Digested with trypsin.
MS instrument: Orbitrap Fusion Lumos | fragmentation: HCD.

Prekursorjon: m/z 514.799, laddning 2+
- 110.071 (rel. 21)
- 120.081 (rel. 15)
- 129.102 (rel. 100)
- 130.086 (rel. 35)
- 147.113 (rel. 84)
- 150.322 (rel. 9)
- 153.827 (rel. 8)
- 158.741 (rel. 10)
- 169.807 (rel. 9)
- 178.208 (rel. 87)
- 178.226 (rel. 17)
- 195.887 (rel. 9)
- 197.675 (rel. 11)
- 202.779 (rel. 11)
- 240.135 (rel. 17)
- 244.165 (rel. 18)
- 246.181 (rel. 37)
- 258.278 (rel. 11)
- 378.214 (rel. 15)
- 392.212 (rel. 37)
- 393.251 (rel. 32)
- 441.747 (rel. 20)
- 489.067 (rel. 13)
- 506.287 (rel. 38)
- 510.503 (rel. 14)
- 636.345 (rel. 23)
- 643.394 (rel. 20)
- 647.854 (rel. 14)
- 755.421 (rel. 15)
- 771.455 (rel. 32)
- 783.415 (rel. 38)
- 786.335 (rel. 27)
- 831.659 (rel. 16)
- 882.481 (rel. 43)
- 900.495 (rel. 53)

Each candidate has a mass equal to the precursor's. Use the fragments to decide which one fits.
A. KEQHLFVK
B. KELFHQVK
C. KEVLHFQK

A, that is, KEQHLFVK.

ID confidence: almost certain
Explained peaks:
m/z 110.071: immonium H
m/z 120.081: immonium F
m/z 129.102: y1-H2O
m/z 130.086: y1-NH3
m/z 147.113: y1
m/z 240.135: b2-H2O
m/z 246.181: y2
m/z 392.212: b6(2+)
m/z 393.251: y3
m/z 441.747: b7(2+)
m/z 506.287: prec-NH3(2+)
m/z 636.345: b5
m/z 643.394: y5
m/z 755.421: a6
m/z 771.455: y6
m/z 783.415: b6
m/z 882.481: b7
m/z 900.495: y7